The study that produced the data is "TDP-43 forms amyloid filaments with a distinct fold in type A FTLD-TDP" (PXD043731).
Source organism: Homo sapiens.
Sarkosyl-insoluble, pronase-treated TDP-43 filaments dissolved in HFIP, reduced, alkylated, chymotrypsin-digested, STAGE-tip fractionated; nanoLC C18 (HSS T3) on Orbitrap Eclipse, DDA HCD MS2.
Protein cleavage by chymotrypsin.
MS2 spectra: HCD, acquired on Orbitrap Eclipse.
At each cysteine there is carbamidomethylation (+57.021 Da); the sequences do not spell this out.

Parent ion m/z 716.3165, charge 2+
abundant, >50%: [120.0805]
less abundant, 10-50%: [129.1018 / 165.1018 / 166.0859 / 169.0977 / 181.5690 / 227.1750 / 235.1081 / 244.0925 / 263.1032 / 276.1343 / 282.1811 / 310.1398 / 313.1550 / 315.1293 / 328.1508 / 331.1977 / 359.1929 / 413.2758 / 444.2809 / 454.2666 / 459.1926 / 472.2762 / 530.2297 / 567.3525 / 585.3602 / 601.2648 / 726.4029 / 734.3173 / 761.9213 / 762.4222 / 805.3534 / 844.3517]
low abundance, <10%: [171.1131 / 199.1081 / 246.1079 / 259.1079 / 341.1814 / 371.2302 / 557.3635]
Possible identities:
1. FQPTEMAAQDFF	90%
Theoretical neutral mass: 1430.6177 Da
Matched intensity: 42%
Order not shown by the fragments: F1-Q2, P3-M6, A8-D10
Peak assignments:
mz,ion
120.0805,immonium F
276.1343,b2
166.0859,y1
328.1508,int. PTE
459.1926,int. PTEM
313.1550,y2
530.2297,int. PTEMA
315.1293,int. AQD
805.3534,b7
310.1398,int. PTE-18
734.3173,b6
601.2648,int. PTEMAA
259.1079,b2-17